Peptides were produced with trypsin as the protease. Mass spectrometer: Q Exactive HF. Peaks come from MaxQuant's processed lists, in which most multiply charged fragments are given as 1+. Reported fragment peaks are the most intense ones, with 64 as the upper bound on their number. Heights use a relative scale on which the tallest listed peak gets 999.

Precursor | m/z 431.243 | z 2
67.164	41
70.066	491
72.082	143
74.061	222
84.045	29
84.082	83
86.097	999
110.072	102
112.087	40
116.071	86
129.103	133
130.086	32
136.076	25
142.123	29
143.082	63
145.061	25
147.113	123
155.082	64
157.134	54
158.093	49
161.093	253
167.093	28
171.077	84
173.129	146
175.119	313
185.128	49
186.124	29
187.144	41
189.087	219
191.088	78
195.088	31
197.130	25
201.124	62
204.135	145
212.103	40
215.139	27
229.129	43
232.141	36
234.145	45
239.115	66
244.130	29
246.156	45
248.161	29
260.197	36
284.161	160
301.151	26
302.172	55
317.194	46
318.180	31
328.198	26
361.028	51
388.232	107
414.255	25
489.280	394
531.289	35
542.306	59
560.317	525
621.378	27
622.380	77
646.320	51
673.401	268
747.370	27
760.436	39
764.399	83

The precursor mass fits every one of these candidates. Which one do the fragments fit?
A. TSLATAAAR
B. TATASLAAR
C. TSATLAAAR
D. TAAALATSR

The answer is A.

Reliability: near certain, 99%
Assignments:
y1+ +R	175.119
y2+ +A	246.156
y3+ +A	317.194
y4+ +A	388.232
y5+ +T	489.280
y6+ +A	560.317
y7+ +L	673.401
y8+ +S	760.436
b2+ +TS	189.087
b3+ +L	302.172
y1-NH3+	158.093
y2-NH3+	229.129
y6-H2O+	542.306
y7-H2O++	328.198
b2-H2O+	171.077
b3-H2O+	284.161
a1+	74.061
a2+	161.093
internal AA	143.082
internal LA-CO	157.134
internal SL-CO	173.129
internal LA	185.128
internal SL	201.124
internal ATA	244.130
L/I immonium	86.097
R-NH3 immonium	112.087